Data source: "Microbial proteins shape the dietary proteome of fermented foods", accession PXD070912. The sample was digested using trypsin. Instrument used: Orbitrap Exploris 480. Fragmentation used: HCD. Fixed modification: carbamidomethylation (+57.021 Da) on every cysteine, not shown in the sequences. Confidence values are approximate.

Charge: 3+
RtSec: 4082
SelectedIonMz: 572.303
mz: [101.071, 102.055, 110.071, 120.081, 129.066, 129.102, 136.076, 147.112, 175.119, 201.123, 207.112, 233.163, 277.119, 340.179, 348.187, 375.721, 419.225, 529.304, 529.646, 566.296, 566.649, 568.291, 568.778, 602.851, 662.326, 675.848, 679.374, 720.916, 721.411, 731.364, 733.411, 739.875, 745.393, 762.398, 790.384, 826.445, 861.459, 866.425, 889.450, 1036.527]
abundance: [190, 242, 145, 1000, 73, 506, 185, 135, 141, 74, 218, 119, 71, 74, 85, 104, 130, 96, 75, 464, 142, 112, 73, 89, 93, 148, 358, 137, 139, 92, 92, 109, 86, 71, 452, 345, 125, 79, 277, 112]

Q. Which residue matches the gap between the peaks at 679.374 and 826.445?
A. Peak-to-peak difference 147.071; matches phenylalanine (F), residue mass 147.068.

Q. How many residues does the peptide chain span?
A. 15 residues.

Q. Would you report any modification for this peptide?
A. No modification to report.

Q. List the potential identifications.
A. FVRGDSQVFLFANSK
Match confidence: very strong

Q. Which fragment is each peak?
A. 101.07 = immonium Q; 120.08 = immonium F; 129.10 = y1-H2O+; 147.11 = y1+; 348.19 = y3+; 419.23 = y4+; 566.30 = y5+; 662.33 = b6+; 675.85 = b12-NH3++; 679.37 = y6+; 790.38 = b7+; 826.45 = y7+; 861.46 = a8+; 889.45 = b8+; 1036.53 = b9+

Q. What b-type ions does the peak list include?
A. b6, b7, b8 and b9.